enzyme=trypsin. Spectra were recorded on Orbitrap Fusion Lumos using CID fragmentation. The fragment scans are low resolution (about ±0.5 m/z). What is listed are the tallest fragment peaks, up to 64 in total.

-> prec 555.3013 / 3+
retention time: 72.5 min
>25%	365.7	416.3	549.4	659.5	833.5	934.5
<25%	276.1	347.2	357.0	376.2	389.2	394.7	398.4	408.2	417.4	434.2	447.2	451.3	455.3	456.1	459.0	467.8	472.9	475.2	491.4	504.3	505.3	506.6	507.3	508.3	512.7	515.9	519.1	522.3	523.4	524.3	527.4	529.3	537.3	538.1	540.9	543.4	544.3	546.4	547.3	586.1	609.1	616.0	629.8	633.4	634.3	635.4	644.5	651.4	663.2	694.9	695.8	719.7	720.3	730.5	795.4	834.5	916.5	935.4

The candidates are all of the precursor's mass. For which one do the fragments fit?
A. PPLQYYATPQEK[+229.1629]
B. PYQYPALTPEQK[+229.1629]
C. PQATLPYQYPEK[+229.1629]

Choose B, PYQYPALTPEQK[+229.1629].

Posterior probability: 99%
Peaks accounted for: {"y4++": 365.7, "y5++": 416.3, "parent-H2O+++": 549.4, "b8": 934.5, "b7": 833.5, "y1": 376.2, "y4": 730.5, "b8 iso1": 935.4, "b8++": 467.8, "b7 iso1": 834.5, "y2": 504.3, "y6++": 472.9, "y3": 633.4, "b6": 720.3, "y2 iso1": 505.3, "b3": 389.2}